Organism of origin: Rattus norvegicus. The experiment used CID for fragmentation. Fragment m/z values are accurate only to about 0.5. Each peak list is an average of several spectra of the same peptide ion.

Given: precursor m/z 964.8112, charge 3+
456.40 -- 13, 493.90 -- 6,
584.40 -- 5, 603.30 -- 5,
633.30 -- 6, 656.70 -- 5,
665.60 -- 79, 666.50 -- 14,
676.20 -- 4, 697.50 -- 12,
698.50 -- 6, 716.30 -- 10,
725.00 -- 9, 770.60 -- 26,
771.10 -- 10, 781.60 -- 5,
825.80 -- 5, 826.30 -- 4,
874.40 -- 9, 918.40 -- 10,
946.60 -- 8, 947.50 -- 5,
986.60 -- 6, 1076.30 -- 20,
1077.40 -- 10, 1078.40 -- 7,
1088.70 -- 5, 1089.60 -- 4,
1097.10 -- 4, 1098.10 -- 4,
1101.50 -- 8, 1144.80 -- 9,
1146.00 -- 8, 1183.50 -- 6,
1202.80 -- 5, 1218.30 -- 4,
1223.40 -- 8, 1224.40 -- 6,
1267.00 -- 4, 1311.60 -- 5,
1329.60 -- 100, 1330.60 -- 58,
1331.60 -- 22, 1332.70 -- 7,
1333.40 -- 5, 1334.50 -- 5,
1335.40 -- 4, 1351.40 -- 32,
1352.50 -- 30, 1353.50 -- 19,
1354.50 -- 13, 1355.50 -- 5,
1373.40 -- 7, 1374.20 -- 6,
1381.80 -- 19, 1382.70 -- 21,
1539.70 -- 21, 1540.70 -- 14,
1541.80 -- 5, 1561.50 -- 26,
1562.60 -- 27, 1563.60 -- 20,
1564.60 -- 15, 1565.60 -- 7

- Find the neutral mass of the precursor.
  2891.412 Da = 3 × (m/z − 1.00728).

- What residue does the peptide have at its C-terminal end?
  K, that is, lysine.

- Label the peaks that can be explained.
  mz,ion
456.40,y4
493.90,y9++
584.40,y5
603.30,b5
665.60,y12++
697.50,y6
698.50,y6 iso1
716.30,b6
770.60,y14++
918.40,b8
986.60,y9
1101.50,y10
1311.60,y12-H2O
1329.60,y12
1330.60,y12 iso1
1382.70,y25++
1539.70,y14
1540.70,y14 iso1

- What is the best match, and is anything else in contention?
  * KTEEDLCVGCFQPIPMDSSDLKPVLK, high